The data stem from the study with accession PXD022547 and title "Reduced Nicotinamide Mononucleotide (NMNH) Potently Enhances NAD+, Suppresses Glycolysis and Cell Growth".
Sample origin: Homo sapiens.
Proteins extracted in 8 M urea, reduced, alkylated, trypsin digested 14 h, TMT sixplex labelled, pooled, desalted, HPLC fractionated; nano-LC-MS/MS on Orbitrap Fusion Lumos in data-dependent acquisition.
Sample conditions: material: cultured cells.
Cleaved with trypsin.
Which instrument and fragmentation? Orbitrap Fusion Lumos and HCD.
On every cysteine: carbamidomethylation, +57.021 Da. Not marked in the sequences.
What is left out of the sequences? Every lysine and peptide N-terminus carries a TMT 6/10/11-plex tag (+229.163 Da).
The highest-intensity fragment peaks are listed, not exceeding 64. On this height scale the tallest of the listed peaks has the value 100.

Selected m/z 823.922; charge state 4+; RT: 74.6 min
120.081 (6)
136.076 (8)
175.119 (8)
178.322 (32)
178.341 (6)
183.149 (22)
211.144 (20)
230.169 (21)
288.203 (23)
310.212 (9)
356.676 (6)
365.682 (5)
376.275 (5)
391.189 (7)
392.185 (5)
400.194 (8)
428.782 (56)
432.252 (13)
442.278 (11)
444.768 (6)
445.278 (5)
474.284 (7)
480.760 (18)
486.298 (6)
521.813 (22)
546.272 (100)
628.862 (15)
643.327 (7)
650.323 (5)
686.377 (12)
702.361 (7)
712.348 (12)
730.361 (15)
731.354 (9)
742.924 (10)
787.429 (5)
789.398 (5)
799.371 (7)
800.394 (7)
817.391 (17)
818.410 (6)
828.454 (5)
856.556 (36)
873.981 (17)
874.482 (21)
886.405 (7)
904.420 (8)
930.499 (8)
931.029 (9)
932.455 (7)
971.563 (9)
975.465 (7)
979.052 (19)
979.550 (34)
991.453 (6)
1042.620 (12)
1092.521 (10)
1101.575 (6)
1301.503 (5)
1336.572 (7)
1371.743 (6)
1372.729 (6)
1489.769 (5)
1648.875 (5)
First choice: GSGDPSSSSSSGNPLVYLDVDAN[+0.9840]GKPLGR
P(correct): 99%
Modified residues: deamidation on N23
Chemical formula: C134[13C]8H228N36[15N]2O51
Monoisotopic mass: 3291.6625 Da
Explained intensity: 68%
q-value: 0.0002
Protein match: Peptidyl-prolyl cis-trans isomerase F, mitochondrial (PPIF, P30405)
Measured neutral mass: 3291.659 Da
Residues whose order the peaks leave open: G1-D4, S10-N13, P14-L15, V16-Y17, V20-D21, G24-K25, P26-G28
Fragment annotation: imm Y = 136.08, y1 = 175.12, int(PL-CO) = 183.15, int(PL) = 211.14, tag ion = 230.17, int(PLV) = 310.21, int(YLD) = 392.19, y6^2 = 428.78, y4 = 442.28, y7^2 = 486.30, y8^2 = 521.81, b4 = 546.27, y10^2 = 628.86, b5 = 643.33, y11^2 = 686.38, a6 = 702.36, b6-H2O = 712.35, b6 = 730.36, y12^2 = 742.92, a7 = 789.40, b7-H2O = 799.37, b7 = 817.39, y6 = 856.56, y14^2 = 873.98, y14^2+i = 874.48, b8-H2O = 886.41, b8 = 904.42, y16^2 = 979.05, y16^2+i = 979.55, b9 = 991.45, y8 = 1042.62, b13 = 1336.57, y11 = 1371.74